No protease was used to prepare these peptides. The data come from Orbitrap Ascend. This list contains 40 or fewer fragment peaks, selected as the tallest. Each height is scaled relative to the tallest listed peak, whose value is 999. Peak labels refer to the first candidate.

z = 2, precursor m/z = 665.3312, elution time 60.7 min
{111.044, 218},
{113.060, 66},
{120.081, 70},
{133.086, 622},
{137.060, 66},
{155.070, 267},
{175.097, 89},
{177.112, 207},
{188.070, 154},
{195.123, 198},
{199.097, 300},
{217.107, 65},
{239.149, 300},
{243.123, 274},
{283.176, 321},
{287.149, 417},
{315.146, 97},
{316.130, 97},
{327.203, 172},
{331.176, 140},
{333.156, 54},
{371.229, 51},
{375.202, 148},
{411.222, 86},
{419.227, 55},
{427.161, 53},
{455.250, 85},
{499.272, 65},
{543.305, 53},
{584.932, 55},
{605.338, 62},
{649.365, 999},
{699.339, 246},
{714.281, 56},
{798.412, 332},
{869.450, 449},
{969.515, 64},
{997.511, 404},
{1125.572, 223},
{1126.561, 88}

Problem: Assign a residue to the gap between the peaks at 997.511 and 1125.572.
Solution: A residue mass of 128.059, that of glutamine (Q), matches the observed gap of 128.061.

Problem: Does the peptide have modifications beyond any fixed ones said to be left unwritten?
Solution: No reportable modification.

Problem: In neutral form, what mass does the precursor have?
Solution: Multiplying (m/z − 1.00728) by 2 gives a neutral mass of 1328.648 Da.

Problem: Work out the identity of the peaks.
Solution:
333.156  y2 +QW
499.272  b4
699.339  b6 +AE
798.412  b7 +V
869.450  b8 +A
997.511  b9 +Q
1125.572  b10 +Q
315.146  y2-18
316.130  y2-17
969.515  a9

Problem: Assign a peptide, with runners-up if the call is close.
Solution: RQVDAEVAQQW, probability 99%

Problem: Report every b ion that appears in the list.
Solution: b4, b6, b7, b8, b9 and b10.